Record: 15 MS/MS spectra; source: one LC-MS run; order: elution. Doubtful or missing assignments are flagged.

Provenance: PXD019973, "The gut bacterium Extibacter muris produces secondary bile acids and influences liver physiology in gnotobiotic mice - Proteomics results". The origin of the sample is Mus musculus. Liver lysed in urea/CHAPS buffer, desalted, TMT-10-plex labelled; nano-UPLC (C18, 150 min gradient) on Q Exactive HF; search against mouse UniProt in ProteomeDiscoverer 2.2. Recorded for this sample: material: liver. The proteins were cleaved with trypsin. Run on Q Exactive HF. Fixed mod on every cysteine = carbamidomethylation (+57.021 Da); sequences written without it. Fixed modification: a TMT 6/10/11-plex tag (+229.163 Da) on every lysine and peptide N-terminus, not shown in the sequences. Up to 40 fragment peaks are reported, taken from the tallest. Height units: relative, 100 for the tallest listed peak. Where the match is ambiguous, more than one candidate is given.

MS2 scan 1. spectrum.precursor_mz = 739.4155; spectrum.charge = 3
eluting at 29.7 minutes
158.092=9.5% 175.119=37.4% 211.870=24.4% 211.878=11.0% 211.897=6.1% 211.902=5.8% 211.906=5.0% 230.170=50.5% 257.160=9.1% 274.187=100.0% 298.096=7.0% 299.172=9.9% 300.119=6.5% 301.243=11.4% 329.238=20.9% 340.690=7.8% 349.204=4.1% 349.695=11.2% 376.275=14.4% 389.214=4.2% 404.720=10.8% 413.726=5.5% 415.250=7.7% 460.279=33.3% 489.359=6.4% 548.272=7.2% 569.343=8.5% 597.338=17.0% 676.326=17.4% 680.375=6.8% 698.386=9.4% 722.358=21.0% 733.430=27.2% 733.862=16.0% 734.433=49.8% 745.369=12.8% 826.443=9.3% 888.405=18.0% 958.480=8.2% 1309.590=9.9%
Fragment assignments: none
Likeliest peptide: unassigned
Measured neutral mass: 2215.225 Da

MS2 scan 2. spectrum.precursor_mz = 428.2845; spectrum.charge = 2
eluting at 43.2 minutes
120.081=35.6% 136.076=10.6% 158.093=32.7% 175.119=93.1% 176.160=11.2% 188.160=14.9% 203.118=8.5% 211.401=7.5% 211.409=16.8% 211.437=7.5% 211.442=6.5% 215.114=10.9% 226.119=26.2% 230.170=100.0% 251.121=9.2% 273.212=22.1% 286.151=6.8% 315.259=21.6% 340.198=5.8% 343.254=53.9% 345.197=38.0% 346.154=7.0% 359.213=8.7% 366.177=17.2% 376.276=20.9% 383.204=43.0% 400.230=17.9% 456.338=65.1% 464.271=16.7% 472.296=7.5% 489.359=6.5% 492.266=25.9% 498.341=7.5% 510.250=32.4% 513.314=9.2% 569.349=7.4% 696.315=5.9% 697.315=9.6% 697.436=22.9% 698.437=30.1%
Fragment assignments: none
Likeliest peptide: none found
Measured neutral mass: 854.554 Da

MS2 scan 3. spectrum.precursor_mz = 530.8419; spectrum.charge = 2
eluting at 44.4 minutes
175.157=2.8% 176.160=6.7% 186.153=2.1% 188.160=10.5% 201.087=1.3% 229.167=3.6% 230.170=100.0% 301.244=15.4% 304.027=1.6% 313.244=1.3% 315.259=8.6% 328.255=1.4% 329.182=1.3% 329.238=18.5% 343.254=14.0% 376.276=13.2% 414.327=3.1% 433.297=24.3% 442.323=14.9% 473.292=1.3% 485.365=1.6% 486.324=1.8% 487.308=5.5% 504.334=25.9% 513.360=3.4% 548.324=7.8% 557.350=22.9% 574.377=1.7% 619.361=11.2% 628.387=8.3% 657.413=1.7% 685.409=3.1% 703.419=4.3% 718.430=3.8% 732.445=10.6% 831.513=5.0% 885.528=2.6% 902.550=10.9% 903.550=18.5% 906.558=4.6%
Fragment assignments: none
Likeliest peptide: no reliable match
Measured neutral mass: 1059.669 Da

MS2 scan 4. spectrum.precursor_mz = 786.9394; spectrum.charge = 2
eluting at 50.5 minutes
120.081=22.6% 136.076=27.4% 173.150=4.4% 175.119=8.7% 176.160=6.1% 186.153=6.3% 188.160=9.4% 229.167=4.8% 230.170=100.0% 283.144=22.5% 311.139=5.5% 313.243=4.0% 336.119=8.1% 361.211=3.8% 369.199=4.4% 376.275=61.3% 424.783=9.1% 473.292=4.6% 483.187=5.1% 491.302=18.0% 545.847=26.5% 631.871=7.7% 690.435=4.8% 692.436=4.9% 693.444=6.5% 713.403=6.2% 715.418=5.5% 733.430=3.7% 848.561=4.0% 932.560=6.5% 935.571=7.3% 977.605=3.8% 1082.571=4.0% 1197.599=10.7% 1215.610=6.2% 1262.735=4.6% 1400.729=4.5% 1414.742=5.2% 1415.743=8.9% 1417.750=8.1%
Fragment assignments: none
Likeliest peptide: no reliable match
Measured neutral mass: 1571.864 Da

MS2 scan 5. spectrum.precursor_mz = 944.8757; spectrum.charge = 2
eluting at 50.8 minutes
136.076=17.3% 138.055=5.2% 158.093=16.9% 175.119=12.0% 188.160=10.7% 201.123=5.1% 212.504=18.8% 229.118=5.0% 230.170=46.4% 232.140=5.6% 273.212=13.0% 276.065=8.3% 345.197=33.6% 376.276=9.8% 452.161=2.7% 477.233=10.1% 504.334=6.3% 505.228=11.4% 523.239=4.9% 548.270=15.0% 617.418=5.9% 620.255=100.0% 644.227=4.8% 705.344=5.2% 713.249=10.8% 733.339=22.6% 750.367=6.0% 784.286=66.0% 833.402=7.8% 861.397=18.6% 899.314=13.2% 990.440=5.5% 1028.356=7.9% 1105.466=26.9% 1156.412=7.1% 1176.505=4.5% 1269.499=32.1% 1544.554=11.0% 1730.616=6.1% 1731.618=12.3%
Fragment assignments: none
Likeliest peptide: not identified
Measured neutral mass: 1887.737 Da

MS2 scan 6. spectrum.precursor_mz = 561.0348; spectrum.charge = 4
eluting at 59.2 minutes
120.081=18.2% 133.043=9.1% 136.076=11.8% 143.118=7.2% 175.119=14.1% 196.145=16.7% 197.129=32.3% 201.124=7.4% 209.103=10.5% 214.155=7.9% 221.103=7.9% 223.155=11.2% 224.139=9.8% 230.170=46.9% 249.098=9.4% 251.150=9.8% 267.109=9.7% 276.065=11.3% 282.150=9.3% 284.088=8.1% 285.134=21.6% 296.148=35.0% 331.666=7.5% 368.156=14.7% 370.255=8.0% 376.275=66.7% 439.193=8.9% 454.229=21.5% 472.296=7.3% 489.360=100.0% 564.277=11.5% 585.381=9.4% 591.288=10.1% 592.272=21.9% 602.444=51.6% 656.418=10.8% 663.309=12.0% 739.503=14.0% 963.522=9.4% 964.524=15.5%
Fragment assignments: none
Likeliest peptide: not identified
Measured neutral mass: 2240.110 Da

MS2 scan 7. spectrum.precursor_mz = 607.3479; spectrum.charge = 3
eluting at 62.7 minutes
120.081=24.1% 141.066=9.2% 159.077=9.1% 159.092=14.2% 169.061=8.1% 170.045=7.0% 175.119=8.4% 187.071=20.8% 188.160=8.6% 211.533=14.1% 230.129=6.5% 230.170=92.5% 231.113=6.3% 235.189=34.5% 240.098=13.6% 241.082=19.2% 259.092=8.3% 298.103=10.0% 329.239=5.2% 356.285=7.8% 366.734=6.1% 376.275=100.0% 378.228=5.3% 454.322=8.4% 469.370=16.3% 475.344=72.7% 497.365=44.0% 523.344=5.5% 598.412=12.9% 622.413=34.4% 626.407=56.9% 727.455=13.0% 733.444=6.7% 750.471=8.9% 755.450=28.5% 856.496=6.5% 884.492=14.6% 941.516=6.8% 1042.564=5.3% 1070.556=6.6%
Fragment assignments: {"y1": 376.275, "y2": 523.344, "y3": 622.413, "Imm-F": 120.081, "tag ion": 230.170}
Likeliest peptide: HVQRM(ox)VDSVFK - about even
Measured neutral mass: 1819.022 Da

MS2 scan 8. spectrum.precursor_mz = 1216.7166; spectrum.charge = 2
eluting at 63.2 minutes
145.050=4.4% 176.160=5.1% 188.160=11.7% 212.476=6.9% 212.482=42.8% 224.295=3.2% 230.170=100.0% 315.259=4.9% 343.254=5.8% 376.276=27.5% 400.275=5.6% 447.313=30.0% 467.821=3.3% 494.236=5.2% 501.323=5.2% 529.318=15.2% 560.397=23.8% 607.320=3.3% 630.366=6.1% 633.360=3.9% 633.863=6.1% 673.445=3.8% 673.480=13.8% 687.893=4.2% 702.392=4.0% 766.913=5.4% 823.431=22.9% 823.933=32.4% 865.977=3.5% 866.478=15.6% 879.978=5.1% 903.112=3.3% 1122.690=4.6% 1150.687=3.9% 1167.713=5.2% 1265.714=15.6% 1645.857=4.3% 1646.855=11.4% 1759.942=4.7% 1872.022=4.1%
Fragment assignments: none
Likeliest peptide: unassigned
Measured neutral mass: 2431.419 Da

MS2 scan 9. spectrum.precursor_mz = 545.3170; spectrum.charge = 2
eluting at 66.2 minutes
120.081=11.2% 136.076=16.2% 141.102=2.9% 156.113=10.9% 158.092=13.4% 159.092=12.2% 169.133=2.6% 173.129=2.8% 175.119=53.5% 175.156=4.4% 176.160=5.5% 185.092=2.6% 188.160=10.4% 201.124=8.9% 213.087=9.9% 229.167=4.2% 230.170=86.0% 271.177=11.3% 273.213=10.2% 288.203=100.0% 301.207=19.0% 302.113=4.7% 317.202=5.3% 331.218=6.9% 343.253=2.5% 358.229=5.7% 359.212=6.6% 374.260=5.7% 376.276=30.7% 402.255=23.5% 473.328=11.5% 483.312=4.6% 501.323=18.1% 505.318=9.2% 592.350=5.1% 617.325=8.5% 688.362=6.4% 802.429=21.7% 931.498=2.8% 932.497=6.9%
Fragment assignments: {"y1": 175.119, "y2": 288.203, "b1": 301.207, "b2": 402.255, "b3": 501.323, "b5": 802.429, "y1-17": 158.092, "y2-17": 271.177, "b3-18": 483.312, "a1": 273.213, "a2": 374.260, "a3": 473.328, "int(TV-28)": 173.129, "int(TV)": 201.124, "int(WD)": 302.113, "Imm-W": 159.092, "tag ion": 230.170}
Likeliest peptide: ATVWDLR - more likely than not
Measured neutral mass: 1088.619 Da

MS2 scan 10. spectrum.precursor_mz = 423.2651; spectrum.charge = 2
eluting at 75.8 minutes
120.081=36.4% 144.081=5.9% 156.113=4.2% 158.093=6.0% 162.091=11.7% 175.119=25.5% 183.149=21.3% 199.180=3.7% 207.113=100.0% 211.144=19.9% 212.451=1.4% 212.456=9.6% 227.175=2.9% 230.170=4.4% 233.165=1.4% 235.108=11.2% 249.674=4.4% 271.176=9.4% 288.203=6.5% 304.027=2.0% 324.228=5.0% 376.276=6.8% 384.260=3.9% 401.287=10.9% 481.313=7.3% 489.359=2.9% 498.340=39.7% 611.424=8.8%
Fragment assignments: none
Likeliest peptide: unidentified
Measured neutral mass: 844.516 Da

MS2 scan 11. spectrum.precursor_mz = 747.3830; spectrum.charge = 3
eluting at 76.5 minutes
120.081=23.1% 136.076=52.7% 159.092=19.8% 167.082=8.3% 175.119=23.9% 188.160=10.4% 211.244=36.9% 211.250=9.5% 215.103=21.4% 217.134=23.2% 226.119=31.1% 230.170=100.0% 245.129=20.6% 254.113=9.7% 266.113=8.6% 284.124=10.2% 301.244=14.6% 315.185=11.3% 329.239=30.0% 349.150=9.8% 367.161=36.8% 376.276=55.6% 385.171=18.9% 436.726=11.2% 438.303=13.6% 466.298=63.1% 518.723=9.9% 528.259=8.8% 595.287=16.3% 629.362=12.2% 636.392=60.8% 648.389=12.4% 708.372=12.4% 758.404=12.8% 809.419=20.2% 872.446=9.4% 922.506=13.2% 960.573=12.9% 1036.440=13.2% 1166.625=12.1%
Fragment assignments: none
Likeliest peptide: no confident match
Measured neutral mass: 2239.127 Da

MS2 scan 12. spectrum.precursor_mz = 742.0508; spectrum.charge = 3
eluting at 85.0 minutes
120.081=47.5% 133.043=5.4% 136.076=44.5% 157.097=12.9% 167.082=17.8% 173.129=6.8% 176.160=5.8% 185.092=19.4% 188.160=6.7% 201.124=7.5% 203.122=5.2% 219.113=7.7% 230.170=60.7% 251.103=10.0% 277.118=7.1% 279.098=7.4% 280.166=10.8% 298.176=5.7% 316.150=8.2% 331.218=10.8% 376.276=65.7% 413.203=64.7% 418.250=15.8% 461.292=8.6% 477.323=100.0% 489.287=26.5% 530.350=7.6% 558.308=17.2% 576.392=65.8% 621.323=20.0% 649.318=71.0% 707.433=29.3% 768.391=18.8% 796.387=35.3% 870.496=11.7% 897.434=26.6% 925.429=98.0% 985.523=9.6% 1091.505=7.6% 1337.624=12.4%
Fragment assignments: none
Likeliest peptide: unassigned
Measured neutral mass: 2223.131 Da

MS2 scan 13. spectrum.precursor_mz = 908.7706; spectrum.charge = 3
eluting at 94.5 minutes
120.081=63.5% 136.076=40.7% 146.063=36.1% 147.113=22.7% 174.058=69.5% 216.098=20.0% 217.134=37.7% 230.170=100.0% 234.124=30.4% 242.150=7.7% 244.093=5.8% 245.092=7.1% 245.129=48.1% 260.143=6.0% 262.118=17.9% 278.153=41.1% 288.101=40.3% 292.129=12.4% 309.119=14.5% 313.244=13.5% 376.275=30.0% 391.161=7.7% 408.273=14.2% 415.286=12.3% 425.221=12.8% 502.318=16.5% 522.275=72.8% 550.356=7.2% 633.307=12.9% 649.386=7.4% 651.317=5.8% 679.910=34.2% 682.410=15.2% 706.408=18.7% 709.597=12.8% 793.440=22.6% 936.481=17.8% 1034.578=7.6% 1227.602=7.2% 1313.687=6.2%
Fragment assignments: none
Likeliest peptide: not identified
Measured neutral mass: 2723.290 Da

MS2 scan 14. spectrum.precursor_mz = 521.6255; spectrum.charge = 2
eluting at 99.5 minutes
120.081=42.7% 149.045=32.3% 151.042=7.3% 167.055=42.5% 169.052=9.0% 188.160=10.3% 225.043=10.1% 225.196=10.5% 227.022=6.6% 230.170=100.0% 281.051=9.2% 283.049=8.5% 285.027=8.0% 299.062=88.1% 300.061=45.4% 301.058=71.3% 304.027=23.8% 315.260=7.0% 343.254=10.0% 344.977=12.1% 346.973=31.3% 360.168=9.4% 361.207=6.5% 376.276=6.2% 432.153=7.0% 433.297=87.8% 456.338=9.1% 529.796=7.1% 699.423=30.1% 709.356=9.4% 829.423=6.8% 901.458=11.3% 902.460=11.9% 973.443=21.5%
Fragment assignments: none
Likeliest peptide: no confident match
Measured neutral mass: 1041.236 Da

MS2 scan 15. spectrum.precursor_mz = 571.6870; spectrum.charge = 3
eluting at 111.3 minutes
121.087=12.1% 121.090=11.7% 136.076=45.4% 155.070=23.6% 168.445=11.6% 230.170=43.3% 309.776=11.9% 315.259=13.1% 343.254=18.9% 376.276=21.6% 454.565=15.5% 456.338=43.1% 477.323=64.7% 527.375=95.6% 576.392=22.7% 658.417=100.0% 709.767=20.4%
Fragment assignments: none
Likeliest peptide: unknown
Measured neutral mass: 1712.039 Da